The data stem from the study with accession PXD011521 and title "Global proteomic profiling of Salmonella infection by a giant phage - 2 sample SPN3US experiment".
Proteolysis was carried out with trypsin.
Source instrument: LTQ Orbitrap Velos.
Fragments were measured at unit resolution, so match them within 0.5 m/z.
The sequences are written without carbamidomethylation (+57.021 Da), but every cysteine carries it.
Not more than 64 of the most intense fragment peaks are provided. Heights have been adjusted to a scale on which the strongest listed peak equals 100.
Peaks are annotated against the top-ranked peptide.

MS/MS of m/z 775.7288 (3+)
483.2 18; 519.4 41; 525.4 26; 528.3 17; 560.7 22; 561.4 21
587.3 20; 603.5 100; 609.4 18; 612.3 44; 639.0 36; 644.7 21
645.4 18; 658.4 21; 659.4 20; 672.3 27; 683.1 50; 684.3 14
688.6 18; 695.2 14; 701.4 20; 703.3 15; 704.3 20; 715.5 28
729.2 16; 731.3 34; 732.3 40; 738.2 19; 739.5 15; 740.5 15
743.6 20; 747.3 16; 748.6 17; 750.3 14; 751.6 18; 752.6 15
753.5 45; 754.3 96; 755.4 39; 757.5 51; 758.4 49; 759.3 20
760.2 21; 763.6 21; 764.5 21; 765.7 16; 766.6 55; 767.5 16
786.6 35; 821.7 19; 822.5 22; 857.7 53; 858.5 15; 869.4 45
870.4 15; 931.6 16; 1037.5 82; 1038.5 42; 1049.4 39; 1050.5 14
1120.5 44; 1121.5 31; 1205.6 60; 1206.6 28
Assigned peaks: -
Suggested sequence: none found